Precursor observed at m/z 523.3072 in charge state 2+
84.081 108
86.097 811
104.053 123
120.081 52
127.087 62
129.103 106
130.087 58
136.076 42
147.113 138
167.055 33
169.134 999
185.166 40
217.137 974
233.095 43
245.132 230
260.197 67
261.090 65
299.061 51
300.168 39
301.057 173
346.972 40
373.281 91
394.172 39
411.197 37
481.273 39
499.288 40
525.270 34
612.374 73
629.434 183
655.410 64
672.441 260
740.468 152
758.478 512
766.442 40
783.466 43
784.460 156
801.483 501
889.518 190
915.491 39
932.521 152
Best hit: LMEGAK[Carbamyl]LLK [fairly high]
Modifications: carbamylation on K6 | Calculated monoisotopic mass: 1044.6002 Da | Precursor error: -0.3 ppm | Matched intensity: 59% | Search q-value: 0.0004 | Neutral mass: 1044.600 Da | Stretches of unproven order: G4-K6
Assigned peaks:
- a2+, 217.137
- Imm-L/I, 86.097
- y7+, 801.483
- y6+, 672.441
- b2+, 245.132
- y7-NH3+, 784.460
- y8+, 932.521
- y1+, 147.113
- Imm-M, 104.053
- Imm-K-NH3, 84.081
- y1-H2O+, 129.103
- y3+, 373.281
- y2+, 260.197
- int(ME), 261.090
- y6-NH3+, 655.410
- y1-NH3+, 130.087
- y7-H2O+, 783.466
- int(ME-CO), 233.095
- int(GAK[Carbamyl]), 300.168
- y8-NH3+, 915.491

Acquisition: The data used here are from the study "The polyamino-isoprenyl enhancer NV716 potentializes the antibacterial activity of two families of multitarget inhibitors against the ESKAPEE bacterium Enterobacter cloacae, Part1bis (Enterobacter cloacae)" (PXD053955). The origin of the sample is Enterobacter cloacae. Sample details: strain: ATCC 23355; material: cell lysate; extract: streptavidin enrichment of click-labelled proteins. Digestion: trypsin. These spectra were measured on Q Exactive Plus. Fragment m/z values are singly charged equivalents where a charge could be assigned, and as recorded otherwise.